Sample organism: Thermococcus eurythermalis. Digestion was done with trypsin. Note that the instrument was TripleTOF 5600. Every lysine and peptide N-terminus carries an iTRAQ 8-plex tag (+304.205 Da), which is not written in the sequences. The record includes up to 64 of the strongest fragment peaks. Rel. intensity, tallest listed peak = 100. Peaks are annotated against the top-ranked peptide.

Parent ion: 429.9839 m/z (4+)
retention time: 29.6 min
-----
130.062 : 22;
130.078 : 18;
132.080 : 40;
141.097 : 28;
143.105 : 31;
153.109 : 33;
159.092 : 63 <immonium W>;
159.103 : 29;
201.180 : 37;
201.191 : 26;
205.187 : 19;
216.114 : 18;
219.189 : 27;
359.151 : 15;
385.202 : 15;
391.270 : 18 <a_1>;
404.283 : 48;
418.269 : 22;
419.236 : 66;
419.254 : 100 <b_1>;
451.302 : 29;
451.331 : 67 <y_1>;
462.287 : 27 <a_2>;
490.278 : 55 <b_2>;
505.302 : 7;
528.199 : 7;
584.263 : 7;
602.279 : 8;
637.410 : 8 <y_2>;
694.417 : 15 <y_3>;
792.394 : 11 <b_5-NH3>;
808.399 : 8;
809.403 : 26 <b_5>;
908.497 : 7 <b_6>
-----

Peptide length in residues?
10 residues.

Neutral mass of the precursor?
Multiplying (m/z − 1.00728) by 4 gives a neutral mass of 1715.906 Da.

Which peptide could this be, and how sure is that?
  NAFGDVDGWK (99%)

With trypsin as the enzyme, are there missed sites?
No missed sites.

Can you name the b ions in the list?
b1, b2, b5 and b6.